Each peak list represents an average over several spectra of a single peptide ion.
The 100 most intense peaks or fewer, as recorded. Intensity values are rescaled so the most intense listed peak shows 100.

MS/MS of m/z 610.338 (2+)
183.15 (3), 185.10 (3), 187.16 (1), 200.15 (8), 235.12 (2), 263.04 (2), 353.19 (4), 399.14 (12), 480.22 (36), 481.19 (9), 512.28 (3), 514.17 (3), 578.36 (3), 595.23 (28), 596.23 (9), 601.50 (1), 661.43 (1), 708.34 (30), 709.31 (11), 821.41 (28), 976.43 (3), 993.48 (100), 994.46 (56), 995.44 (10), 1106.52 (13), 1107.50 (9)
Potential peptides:
1) LLGDLLDFSAR, almost certain, 99%
Share of listed intensity explained: 90%; Backbone bonds with an ion: 6 of 10
Marked peaks: 480.22 = y4; 595.23 = y5; 708.34 = y6; 821.41 = y7; 993.48 = y9; 1106.52 = y10; 399.14 = b4; 512.28 = b5; 578.36 = y5-NH3; 976.43 = y9-NH3; 481.19 = y4 iso1; 596.23 = y5 iso1; 709.31 = y6 iso1; 994.46 = y9 iso1; 1107.50 = y10 iso1

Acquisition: In terms of species, the sample is from Zea mays. The fragments were produced by HCD. Expect fragment mass errors of up to 0.5 m/z.